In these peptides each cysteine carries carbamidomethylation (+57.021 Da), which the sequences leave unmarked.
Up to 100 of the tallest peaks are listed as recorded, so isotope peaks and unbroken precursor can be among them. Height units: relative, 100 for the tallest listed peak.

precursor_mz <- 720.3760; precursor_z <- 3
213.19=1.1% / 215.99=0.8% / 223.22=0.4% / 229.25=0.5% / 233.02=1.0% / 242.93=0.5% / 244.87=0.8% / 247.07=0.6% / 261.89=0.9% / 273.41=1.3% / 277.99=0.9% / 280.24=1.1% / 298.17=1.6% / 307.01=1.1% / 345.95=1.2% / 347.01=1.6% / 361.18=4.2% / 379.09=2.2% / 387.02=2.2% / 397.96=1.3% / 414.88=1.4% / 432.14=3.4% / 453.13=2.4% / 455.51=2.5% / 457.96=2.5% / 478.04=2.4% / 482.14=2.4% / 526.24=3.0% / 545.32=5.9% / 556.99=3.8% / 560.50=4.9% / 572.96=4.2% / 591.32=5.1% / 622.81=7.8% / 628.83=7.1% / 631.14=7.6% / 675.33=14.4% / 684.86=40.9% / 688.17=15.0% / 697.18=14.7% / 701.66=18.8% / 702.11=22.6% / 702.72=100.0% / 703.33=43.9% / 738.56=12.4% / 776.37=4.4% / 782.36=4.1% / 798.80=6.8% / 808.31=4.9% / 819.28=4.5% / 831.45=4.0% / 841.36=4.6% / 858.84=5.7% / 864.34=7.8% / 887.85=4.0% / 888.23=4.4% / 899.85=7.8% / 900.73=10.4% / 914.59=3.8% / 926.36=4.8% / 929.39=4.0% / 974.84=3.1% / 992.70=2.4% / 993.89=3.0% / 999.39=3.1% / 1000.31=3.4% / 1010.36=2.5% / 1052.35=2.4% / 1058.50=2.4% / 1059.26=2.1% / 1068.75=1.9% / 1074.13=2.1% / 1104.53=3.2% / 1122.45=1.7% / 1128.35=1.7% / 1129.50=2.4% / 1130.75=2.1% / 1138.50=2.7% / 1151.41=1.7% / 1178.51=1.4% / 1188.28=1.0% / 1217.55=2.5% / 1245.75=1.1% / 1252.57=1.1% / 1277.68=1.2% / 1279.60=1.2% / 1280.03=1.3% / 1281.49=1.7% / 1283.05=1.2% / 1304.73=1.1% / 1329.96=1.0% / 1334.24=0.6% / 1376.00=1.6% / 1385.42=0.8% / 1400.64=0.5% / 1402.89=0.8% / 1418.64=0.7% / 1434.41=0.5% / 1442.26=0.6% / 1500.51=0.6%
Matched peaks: y4 = 545.32 | y2 = 361.18 | y3 = 432.14
Peptide call: FVTVVGDGEYVIYTALAWR
Confidence: highly likely, 90%
Alternatives: none in contention
Modified residues: none; Formula: C103H151N23O28; Intensity explained: 3%; Protein: Coatomer subunit beta' (SEC27, P41811); Organism: Saccharomyces cerevisiae; Neutral mass: 2158.106 Da; Order not fixed by the main ion series: F1-A15, W18-R19

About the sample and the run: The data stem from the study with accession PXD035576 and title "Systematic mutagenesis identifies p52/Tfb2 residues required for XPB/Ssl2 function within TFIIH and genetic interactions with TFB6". Sample from Saccharomyces cerevisiae. Rad3-protein A IgG-Dynabead pull-down from whole-cell extract, TEV elution, S-Trap trypsin digestion; Easy nLC1000 C18 nano-LC, 60 min gradient; Orbitrap Eclipse DDA with ion-trap CID MS2; MaxQuant label-free iBAQ. Sample conditions: material: Rad3-protein A immunoprecipitate (TFIIH) from whole-cell extract; medium: CSM minus leucine; extract: IgG pull-down, TEV elution, trypsin digest. The digest was prepared with trypsin. Which instrument? Orbitrap Eclipse. Fragments were measured at unit resolution, so match them within 0.5 m/z.